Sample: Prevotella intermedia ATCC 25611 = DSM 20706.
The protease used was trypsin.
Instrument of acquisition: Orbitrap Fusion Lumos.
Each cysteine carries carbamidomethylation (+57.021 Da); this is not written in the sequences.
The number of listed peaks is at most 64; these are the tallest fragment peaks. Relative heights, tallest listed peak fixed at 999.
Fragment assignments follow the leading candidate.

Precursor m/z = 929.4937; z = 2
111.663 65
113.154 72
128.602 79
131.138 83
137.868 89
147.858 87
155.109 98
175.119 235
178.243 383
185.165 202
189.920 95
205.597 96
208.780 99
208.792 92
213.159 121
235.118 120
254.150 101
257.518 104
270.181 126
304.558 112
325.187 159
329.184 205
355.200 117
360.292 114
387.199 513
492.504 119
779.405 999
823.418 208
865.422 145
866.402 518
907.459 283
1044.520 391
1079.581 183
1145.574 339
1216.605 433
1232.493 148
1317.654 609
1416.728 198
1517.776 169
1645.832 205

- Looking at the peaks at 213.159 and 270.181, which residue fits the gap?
  The gap is 57.022, which matches glycine (G), residue mass 57.021.

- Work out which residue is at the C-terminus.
  Arginine (R)

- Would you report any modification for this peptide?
  Modifications to report: none.

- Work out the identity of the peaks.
  y1 = 175.119, a2 = 185.165, b2 = 213.159, b3 = 270.181, int(GATV) = 329.184, y7 = 779.405, y16^2+ = 823.418, y8 = 907.459, y9 = 1044.520, b11 = 1079.581, y10 = 1145.574, y11 = 1216.605, y12 = 1317.654, y13 = 1416.728, y14 = 1517.776, y16 = 1645.832

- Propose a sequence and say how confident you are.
  VIGATVTATHQPSGTVYR
Estimated probability: 99%

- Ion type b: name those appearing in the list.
  b2, b3 and b11.

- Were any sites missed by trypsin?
  Zero.

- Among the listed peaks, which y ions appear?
  y1, y7, y8, y9, y10, y11, y12, y13, y14 and y16.